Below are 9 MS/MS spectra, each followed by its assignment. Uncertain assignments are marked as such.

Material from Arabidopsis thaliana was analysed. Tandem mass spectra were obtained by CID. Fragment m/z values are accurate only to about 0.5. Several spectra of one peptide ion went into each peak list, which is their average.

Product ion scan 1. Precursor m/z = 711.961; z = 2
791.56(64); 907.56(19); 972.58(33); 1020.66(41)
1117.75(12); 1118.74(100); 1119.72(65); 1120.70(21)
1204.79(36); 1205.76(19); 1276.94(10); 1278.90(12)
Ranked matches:
- [iTRAQ8plex]-VLDVLQK[iTRAQ8plex], probable
Stretches of unproven order: V1-D3, V4-Q6
Fragment assignments: [(791.56, "y4"), (972.58, "b6")]

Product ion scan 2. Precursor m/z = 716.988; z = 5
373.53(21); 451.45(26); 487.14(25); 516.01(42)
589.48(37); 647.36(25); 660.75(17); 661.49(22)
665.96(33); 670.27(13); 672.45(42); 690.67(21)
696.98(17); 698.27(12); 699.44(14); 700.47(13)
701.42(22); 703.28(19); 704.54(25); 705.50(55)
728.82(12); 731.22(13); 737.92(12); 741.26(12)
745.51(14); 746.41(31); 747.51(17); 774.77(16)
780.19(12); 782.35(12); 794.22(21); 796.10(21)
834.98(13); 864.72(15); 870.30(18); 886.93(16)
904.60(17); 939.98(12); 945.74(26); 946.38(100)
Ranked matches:
- [iTRAQ8plex]-LEIELAEVEMPGLVSC[Carbamidomethyl]VTEFGPSQPLK[iTRAQ8plex], probable
Species: Arabidopsis thaliana; Stretches of unproven order: L1-E9, M10-V17, T18-E19, G21-Q24, P25-L26
Fragment assignments: [(451.45, "y1"), (661.49, "y3"), (516.01, "y7++"), (589.48, "y8++"), (704.54, "y10++"), (665.96, "b9++")]

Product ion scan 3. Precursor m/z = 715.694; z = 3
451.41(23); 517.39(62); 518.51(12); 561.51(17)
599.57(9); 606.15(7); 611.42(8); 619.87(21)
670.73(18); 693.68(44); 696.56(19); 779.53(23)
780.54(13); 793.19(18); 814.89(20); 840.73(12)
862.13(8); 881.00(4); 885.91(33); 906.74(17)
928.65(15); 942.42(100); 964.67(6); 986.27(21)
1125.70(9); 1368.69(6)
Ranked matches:
- [iTRAQ8plex]-LVPEYSM[Oxidation]SLDEEGISR, possible
Fragment assignments: [(561.51, "y5"), (814.89, "y14++"), (517.39, "b2"), (906.74, "b5"), (793.19, "b11++"), (885.91, "b13++"), (942.42, "b14++"), (986.27, "b15++"), (611.42, "y11-H2O++"), (518.51, "b2 iso1")]

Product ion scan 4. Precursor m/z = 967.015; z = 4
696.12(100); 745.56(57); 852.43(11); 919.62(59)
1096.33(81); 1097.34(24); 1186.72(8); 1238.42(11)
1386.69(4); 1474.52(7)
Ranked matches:
- [iTRAQ8plex]-ELVDDLAMQAVANPQVQYVSIEDIPEEIK[iTRAQ8plex], possible
Fragment assignments: [(919.62, "y5"), (1096.33, "y16++"), (1238.42, "y19++"), (745.56, "b11++")]

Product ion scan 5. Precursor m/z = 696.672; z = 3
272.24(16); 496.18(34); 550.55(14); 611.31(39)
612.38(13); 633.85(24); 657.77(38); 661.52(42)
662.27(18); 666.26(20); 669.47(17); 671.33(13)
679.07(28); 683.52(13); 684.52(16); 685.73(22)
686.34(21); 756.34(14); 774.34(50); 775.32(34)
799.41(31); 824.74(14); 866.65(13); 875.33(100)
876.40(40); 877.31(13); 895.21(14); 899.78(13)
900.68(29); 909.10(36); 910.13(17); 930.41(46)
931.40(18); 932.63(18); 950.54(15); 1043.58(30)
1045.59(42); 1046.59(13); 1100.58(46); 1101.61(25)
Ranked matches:
- [iTRAQ8plex]-ESYDMLGITYDSHPR, confident
Species: Arabidopsis thaliana; Stretches of unproven order: E1-D4, S12-H13, P14-R15
Fragment assignments: [(272.24, "y2"), (496.18, "y4"), (611.31, "y5"), (774.34, "y6"), (875.33, "y7"), (1045.59, "y9"), (799.41, "b4"), (930.41, "b5"), (1043.58, "b6"), (1100.58, "b7"), (657.77, "b9++"), (909.10, "b13++"), (756.34, "y6-H2O"), (666.26, "b3-H2O"), (612.38, "y5 iso1"), (876.40, "y7 iso1"), (931.40, "b5 iso1"), (1046.59, "y9 iso1"), (1101.61, "b7 iso1")]

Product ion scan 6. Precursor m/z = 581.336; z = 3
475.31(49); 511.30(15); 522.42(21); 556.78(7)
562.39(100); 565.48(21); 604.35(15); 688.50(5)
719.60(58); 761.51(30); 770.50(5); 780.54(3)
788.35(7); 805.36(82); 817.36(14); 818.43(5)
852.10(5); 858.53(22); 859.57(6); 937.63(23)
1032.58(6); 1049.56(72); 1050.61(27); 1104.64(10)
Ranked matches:
- [iTRAQ8plex]-AVENSPFLEK[iTRAQ8plex], probable
Stretches of unproven order: A1-V2, N4-S5, P6-F7, L8-K10
Fragment assignments: [(937.63, "y5"), (475.31, "b2"), (604.35, "b3"), (805.36, "b5"), (1049.56, "b7"), (562.39, "y2-H2O"), (788.35, "b5-NH3"), (1032.58, "b7-NH3"), (1050.61, "b7 iso1")]

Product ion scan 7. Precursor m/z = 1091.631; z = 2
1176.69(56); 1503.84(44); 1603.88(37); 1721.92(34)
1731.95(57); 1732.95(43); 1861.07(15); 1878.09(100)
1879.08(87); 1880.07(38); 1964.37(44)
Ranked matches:
- [iTRAQ8plex]-GVTTIIGGGDSVAAVEK[iTRAQ8plex], possible
Fragment assignments: [(1721.92, "y15"), (1503.84, "b14"), (1731.95, "b16"), (1732.95, "b16 iso1")]

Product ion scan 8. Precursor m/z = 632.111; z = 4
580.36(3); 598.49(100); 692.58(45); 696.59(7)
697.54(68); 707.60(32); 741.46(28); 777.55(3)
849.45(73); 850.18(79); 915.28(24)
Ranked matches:
- [iTRAQ8plex]-VLVGHPDYEVTGGSIVFK[iTRAQ8plex], possible
Fragment assignments: [(598.49, "y2"), (697.54, "y3"), (707.60, "b10++"), (915.28, "b15++"), (580.36, "y2-H2O"), (777.55, "b12-H2O++"), (849.45, "b14-H2O++ or y13-H2O++")]

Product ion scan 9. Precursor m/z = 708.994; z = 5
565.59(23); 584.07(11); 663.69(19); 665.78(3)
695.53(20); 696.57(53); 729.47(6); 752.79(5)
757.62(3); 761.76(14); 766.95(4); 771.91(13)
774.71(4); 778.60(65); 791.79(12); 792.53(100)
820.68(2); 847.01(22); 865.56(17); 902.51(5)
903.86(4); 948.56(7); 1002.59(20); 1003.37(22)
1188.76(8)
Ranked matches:
- [iTRAQ8plex]-ISPIEVDAVLLTHPDVSQGVAFGVPDEK[iTRAQ8plex], probable
Species: Arabidopsis thaliana; Stretches of unproven order: I1-A8, P14-V16, S17-V20, A21-F22, G23-V24, D26-K28
Fragment assignments: [(695.53, "y3"), (792.53, "y4"), (948.56, "y6"), (584.07, "y8++"), (696.57, "y17+++"), (771.91, "y19+++"), (565.59, "b8++"), (778.60, "b12++"), (847.01, "b13++"), (1002.59, "b16++")]